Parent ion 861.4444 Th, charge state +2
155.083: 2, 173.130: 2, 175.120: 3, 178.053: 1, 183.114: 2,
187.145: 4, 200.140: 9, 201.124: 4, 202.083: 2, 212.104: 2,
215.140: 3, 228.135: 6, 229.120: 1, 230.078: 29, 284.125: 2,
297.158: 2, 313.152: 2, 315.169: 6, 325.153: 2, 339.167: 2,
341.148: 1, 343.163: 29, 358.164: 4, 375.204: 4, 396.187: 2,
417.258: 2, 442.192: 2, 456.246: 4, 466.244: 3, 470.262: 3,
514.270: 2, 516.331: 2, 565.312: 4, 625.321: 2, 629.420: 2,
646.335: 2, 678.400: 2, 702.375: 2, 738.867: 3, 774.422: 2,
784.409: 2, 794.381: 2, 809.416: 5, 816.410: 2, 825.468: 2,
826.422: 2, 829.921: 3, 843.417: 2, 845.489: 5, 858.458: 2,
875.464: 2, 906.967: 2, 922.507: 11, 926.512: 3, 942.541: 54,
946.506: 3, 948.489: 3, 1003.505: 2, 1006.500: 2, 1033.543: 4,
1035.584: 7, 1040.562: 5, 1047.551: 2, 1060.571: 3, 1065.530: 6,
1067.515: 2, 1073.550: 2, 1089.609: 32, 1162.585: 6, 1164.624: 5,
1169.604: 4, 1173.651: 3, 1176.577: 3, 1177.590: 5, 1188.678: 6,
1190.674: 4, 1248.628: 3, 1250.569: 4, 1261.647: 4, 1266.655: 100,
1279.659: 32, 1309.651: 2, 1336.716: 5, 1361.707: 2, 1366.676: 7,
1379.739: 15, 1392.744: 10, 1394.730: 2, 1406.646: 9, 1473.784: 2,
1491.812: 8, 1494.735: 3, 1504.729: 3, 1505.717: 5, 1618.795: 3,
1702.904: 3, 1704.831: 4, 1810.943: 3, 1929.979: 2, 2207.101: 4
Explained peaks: 175.120: y1 +R; 466.244: y4 +GYA; 565.312: y5 +V; 678.400: y6 +I; 825.468: y7 +F; 926.512: y8 +T; 1040.562: y9 +N; 1169.604: y10 +E; 1266.655: y11 +P; 1379.739: y12 +L; 230.078: b2 +(+57.02)-DG; 343.163: b3 +L; 456.246: b4 +L; 625.321: y11-NH3^2; 325.153: b3-H2O; 202.083: a2; 315.169: a3; 341.148: int. PEN; 442.192: int. PENT
Hits:
1. (+57.02)-DGLLPENTFIVGYAR (65%)
2. D(+57.02)GLLPENTFIVGYAR (10%)
Localization is not certain.

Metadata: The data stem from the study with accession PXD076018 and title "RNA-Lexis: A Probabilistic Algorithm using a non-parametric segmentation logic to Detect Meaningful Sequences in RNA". The sample was taken from Homo sapiens. Digestion of the proteins employed trypsin. The experiment used Orbitrap Exploris 480 as its mass spectrometer. Fragment peaks have been charge-reduced to 1+ wherever their charge could be determined.